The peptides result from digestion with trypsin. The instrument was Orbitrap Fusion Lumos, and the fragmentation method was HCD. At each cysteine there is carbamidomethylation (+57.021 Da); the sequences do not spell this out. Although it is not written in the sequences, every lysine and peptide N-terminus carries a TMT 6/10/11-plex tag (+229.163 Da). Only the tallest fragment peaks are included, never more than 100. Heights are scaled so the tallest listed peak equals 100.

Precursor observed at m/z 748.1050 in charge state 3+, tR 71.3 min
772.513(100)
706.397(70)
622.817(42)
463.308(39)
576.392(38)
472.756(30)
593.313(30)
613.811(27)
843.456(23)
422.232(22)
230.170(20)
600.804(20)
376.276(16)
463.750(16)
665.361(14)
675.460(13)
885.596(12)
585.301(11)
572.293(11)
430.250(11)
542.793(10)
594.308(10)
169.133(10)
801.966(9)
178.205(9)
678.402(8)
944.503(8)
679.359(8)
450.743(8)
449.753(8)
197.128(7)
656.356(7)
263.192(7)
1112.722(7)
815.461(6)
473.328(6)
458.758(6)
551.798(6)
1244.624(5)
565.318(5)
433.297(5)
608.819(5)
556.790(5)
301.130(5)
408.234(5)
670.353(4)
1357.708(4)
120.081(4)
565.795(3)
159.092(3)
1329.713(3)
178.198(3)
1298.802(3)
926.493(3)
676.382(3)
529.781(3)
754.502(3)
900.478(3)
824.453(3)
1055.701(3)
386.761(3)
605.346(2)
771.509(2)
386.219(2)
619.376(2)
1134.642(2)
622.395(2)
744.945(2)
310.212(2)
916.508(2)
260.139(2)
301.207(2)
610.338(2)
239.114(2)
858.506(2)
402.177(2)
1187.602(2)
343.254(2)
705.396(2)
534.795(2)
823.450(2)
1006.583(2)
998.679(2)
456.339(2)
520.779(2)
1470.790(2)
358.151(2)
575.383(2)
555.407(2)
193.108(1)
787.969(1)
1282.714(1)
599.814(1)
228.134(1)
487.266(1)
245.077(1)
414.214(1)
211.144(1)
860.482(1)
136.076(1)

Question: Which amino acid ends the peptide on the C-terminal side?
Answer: That is lysine (K).

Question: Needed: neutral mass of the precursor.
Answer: 2241.293 Da, calculated as (m/z − 1.00728) × 3.

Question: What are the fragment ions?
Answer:
imm(Y) 136.076
imm(W) 159.092
internal-PV-CO 169.133
internal-PV 197.128
internal-LP 211.144
internal-GGL 228.134
whole tag 230.170
internal-HT 239.114
internal-WGG 301.130
b1 301.207
internal-LPV 310.212
y1 376.276
y5++ 386.761
internal-TWGG 402.177
internal-YLH 414.214
b5++ 422.232
b2 430.250
y2 463.308
b6-H2O++ 463.750
b6++ 472.756
b7-H2O++ 556.790
a3 565.318
b7++ 565.795
y3 576.392
b8-H2O++ 585.301
b3 593.313
b8++ 594.308
b9-H2O++ 613.811
b9++ 622.817
b10-H2O++ 670.353
y4 675.460
a4 678.402
b10++ 679.359
b4 706.397
y5-H2O 754.502
y5 772.513
a5 815.461
b5 843.456
y6 885.596
a6 916.508
b6-H2O 926.493
b6 944.503
y7 998.679
y8 1055.701
y9 1112.722
b8 1187.602
b9 1244.624
y10 1298.802
a10 1329.713
b10 1357.708
b11 1470.790

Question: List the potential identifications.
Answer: AEYLHTWGGLLPVISK
Assignment confidence: high, 99%
Alternative assignments: n/a